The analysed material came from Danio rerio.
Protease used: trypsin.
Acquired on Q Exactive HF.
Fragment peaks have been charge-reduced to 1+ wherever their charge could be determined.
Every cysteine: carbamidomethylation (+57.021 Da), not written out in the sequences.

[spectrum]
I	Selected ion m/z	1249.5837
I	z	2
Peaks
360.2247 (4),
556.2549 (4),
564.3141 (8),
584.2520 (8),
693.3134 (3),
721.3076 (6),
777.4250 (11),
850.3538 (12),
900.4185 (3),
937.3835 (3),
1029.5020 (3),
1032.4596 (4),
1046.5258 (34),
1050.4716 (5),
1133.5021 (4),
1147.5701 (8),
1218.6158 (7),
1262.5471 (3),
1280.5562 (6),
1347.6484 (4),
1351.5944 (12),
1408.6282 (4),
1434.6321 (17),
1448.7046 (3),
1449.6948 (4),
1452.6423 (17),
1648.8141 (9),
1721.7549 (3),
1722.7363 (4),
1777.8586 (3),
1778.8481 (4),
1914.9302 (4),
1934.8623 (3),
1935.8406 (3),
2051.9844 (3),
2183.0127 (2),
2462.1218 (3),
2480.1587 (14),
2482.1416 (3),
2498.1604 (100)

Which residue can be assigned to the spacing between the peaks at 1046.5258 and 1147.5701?
It works out to 101.0443, which fits threonine (T) (residue mass 101.0477).

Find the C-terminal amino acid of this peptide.
Residue: lysine (K).

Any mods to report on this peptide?
No, nothing to report.

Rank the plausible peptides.
SVEMHHESLTEATPGDNVGFNVK, high

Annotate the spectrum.
y3 = 360.2247, a5 = 556.2549, y5 = 564.3141, b5 = 584.2520, a6 = 693.3134, b6 = 721.3076, y7 = 777.4250, b7 = 850.3538, b8 = 937.3835, y10-17 = 1029.5020, b9-18 = 1032.4596, y10 = 1046.5258, b9 = 1050.4716, b10-18 = 1133.5021, y11 = 1147.5701, y12 = 1218.6158, b11-18 = 1262.5471, b11 = 1280.5562, y13 = 1347.6484, b12 = 1351.5944, b13-18 = 1434.6321, y14 = 1448.7046, b13 = 1452.6423, y16 = 1648.8141, b16 = 1721.7549, y17 = 1777.8586, y17 M+1 = 1778.8481, y18 = 1914.9302, b18 = 1934.8623, y19 = 2051.9844, y20 = 2183.0127, p = 2498.1604